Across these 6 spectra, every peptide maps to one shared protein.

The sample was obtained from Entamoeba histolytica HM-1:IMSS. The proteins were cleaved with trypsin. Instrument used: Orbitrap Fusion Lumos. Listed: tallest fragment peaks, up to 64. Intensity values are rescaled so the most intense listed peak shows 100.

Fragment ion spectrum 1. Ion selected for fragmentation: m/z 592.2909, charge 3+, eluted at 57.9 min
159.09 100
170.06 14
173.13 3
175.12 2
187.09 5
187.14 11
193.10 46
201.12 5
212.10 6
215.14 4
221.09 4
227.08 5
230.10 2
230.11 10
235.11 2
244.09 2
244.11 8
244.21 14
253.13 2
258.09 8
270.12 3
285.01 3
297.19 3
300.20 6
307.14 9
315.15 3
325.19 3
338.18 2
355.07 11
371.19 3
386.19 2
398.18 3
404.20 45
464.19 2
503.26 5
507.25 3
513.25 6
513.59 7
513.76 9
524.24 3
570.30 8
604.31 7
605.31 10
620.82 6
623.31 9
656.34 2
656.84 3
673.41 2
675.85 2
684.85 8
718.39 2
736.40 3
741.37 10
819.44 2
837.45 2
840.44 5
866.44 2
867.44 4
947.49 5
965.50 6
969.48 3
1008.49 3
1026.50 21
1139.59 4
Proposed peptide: GYWGATIGEVHTVPC[+57.0215]K
Est. probability: 0.99
Alternative assignments: none
Peak identities:
307.14,y2 +C[+57.0215]K
404.20,y3 +P
503.26,y4 +V
604.31,y5 +T
741.37,y6 +H
840.44,y7 +V
969.48,y8 +E
1026.50,y9 +G
513.76,y9^2
1139.59,y10 +I
570.30,y10^2
620.82,y11^2 +T
656.34,y12^2 +A
684.85,y13^2 +G
221.09,b2 +GY
464.19,b4 +WG
386.19,y3-H2O
1008.49,y9-H2O
675.85,y13-H2O^2
193.10,a2
173.13,TV-CO internal
187.14,TI-CO internal
201.12,TV internal
212.10,GAT-H2O internal
215.14,TI internal
230.10,PC[+57.0215]-CO internal
230.11,GAT internal
244.11,WG internal
258.09,PC[+57.0215] internal
315.15,WGA internal
338.18,VHT internal
159.09,W immonium
656.84,y12^2 isotope

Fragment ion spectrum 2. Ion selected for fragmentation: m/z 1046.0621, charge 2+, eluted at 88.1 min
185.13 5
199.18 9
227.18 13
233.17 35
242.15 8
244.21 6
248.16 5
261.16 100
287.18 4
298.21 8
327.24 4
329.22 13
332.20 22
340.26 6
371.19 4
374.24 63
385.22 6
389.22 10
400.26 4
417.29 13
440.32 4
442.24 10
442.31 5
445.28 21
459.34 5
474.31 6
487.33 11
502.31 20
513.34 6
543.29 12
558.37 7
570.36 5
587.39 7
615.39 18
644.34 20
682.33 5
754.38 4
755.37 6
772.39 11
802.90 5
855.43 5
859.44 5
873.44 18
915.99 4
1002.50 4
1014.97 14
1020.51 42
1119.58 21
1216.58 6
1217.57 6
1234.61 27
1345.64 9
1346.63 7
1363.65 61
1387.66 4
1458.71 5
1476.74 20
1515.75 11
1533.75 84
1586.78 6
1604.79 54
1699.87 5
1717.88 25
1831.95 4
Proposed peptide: FLILAGIEDVFTQTTGHTK
Est. probability: 0.99
Alternative assignments: none
Peak identities:
248.16,y2 +TK
385.22,y3 +H
442.24,y4 +G
543.29,y5 +T
644.34,y6 +T
772.39,y7 +Q
873.44,y8 +T
1020.51,y9 +F
1119.58,y10 +V
1234.61,y11 +D
1363.65,y12 +E
682.33,y12^2
1476.74,y13 +I
1533.75,y14 +G
1604.79,y15 +A
802.90,y15^2
1717.88,y16 +L
859.44,y16^2
915.99,y17^2 +I
261.16,b2 +FL
374.24,b3 +I
487.33,b4 +L
558.37,b5 +A
615.39,b6 +G
754.38,y7-H2O
755.37,y7-NH3
855.43,y8-H2O
1002.50,y9-H2O
1345.64,y12-H2O
1346.63,y12-NH3
1458.71,y13-H2O
1515.75,y14-H2O
1586.78,y15-H2O
1699.87,y16-H2O
233.17,a2
587.39,a6
185.13,LA internal
199.18,LI-CO internal
227.18,LI internal
242.15,LAG internal
298.21,ILA internal
340.26,LIL internal
371.19,AGIE internal

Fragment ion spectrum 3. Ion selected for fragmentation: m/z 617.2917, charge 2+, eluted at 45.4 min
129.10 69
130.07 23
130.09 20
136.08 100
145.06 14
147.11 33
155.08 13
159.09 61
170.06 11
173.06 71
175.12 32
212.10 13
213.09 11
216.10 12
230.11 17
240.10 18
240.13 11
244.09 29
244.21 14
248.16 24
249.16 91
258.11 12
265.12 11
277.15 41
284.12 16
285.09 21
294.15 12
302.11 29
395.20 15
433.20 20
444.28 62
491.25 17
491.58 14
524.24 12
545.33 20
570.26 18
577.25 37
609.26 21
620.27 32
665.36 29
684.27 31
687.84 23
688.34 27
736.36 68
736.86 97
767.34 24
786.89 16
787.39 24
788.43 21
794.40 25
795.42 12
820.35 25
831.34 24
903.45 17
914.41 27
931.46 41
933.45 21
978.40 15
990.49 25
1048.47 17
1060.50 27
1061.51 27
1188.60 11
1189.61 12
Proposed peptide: DGASDGWTPVTK
Est. probability: 0.99
Alternative assignments: none
Peak identities:
147.11,y1 +K
248.16,y2 +T
444.28,y4 +PV
545.33,y5 +T
788.43,y7 +GW
903.45,y8 +D
990.49,y9 +S
173.06,b2 +DG
244.09,b3 +A
129.10,y1-H2O
130.09,y1-NH3
145.06,a2
216.10,a3
159.09,W immonium
Another precursor seems to contribute: IYTPGEKEHETFLER (3+), giving y1 175.12, b2 277.15, y5 665.36, y6 794.40, y7 931.46, y8 1060.50, y9 1188.60

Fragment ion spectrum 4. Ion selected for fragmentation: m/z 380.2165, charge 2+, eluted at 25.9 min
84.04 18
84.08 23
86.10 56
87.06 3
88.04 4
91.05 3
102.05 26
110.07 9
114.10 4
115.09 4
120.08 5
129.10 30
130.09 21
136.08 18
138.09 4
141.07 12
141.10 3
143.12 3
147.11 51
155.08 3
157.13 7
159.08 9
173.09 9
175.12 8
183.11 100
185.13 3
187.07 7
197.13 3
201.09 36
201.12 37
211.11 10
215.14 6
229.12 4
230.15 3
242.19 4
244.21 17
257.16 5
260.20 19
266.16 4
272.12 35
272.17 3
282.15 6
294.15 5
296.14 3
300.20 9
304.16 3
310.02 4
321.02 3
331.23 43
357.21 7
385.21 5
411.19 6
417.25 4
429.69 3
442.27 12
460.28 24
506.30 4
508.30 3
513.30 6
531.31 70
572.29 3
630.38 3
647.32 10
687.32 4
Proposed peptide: EVAEAIK
Est. probability: 0.99
Alternative assignments: none
Peak identities:
147.11,y1 +K
260.20,y2 +I
331.23,y3 +A
460.28,y4 +E
531.31,y5 +A
266.16,y5^2
229.12,b2 +EV
129.10,y1-H2O
130.09,y1-NH3
242.19,y2-H2O
442.27,y4-H2O
513.30,y5-H2O
257.16,y5-H2O^2
211.11,b2-H2O
282.15,b3-H2O
411.19,b4-H2O
102.05,a1
201.12,a2
157.13,AI-CO internal
173.09,AE-CO internal
185.13,AI internal
201.09,AE internal
272.12,AEA internal
385.21,AEAI internal
84.04,E-H2O immonium
84.08,K-NH3 immonium
86.10,L/I immonium

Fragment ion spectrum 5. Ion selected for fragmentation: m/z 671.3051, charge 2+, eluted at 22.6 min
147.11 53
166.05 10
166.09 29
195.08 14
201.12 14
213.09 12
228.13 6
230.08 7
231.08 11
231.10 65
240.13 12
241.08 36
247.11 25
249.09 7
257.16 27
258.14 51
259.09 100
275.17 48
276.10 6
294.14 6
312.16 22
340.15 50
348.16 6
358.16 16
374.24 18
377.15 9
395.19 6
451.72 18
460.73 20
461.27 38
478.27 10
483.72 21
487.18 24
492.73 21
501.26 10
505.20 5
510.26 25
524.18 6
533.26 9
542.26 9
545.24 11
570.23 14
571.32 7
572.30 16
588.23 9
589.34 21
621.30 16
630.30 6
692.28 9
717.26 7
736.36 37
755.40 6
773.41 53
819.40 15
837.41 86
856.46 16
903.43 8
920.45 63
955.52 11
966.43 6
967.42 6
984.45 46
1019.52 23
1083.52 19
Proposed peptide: EEVM[+15.9949]TM[+15.9949]QSVQK
Est. probability: 0.99
Alternative assignments: none
Peak identities:
147.11,y1 +K
275.17,y2 +Q
374.24,y3 +V
461.27,y4 +S
589.34,y5 +Q
736.36,y6 +M[+15.9949]
837.41,y7 +T
984.45,y8 +M[+15.9949]
492.73,y8^2
1083.52,y9 +V
542.26,y9^2
259.09,b2 +EE
358.16,b3 +V
505.20,b4 +M[+15.9949]
257.16,y2-H2O
258.14,y2-NH3
571.32,y5-H2O
572.30,y5-NH3
773.41,y7-CH4SO
819.40,y7-H2O
920.45,y8-CH4SO
966.43,y8-H2O
967.42,y8-NH3
460.73,y8-CH4SO^2
483.72,y8-H2O^2
1019.52,y9-CH4SO
510.26,y9-CH4SO^2
533.26,y9-H2O^2
241.08,b2-H2O
340.15,b3-H2O
487.18,b4-H2O
588.23,b5-H2O
231.10,a2
228.13,VQ internal
231.08,M[+15.9949]T-H2O internal
247.11,VM[+15.9949] internal
249.09,M[+15.9949]T internal
276.10,M[+15.9949]Q internal
348.16,VM[+15.9949]T internal
377.15,TM[+15.9949]Q internal
524.18,M[+15.9949]TM[+15.9949]Q internal

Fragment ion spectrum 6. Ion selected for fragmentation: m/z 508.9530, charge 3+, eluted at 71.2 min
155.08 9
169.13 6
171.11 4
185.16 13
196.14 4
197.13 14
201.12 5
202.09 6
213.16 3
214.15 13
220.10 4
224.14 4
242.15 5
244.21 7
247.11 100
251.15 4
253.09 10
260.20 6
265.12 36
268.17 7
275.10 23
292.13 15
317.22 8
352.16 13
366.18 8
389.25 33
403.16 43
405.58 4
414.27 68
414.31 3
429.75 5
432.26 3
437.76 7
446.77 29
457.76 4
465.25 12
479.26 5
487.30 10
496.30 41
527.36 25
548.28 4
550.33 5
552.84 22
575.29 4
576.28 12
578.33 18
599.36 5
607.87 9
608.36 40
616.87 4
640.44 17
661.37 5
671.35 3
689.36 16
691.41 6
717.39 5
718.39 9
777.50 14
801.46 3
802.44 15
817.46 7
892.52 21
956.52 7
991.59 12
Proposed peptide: EYQIVDHLLPGLK
Est. probability: 0.99
Alternative assignments: none
Peak identities:
260.20,y2 +LK
317.22,y3 +G
414.27,y4 +P
527.36,y5 +L
640.44,y6 +L
777.50,y7 +H
389.25,y7^2
892.52,y8 +D
446.77,y8^2
991.59,y9 +V
496.30,y9^2
552.84,y10^2 +I
616.87,y11^2 +Q
437.76,y8-H2O^2
487.30,y9-H2O^2
607.87,y11-H2O^2
608.36,y11-NH3^2
275.10,b2-H2O
403.16,b3-H2O
265.12,a2
155.08,PG internal
171.11,GL internal
185.16,IV-CO internal
213.16,IV internal
214.15,QI-CO internal
242.15,QI internal
251.15,HL internal
253.09,DH internal
268.17,LPG internal
292.13,YQ internal
352.16,VDH internal
366.18,DHL internal
465.25,IVDH internal
479.26,DHLL internal

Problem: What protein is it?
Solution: Small ribosomal subunit protein uS5 (EHI_020280, C4M7U0).

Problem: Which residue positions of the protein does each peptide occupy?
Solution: DGASDGWTPVTK (31-42), EYQIVDHLLPGLK (67-79), EEVMTMQSVQK (80-90), EVAEAIK (122-128), GYWGATIGEVHTVPCK (144-159), FLILAGIEDVFTQTTGHTK (189-207).

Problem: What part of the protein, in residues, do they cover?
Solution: That is 78 of 255 residues, so 31%.